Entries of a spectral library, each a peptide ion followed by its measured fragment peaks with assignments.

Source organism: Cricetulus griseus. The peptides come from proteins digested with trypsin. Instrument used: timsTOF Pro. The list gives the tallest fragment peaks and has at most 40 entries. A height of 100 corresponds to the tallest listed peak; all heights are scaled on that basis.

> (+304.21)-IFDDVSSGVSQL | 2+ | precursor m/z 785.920
-----
105.067;13,
120.082;29 (immonium F),
136.077;5,
145.067;5,
157.068;18,
225.125;7,
251.250;61,
255.253;51,
257.250;71,
261.270;63,
263.268;65,
267.290;59,
305.178;9,
330.167;10 (y3-17),
337.172;7,
345.104;5,
361.104;10,
393.250;6,
418.299;7 (b1),
489.211;6,
516.772;6,
565.366;8 (b2),
680.384;13 (b3),
776.910;5 (p-18(2+)),
794.390;19,
795.418;100 (b4),
809.474;5,
846.461;5,
866.491;6 (a5),
894.490;66 (b5),
963.516;6 (b6-18),
981.525;24 (b6),
1069.559;17,
1107.572;47 (b8-18),
1125.578;24 (b8),
1196.658;6,
1224.658;13 (b9),
1248.628;6,
1292.674;6,
1312.679;9
-----
Certainty: 99%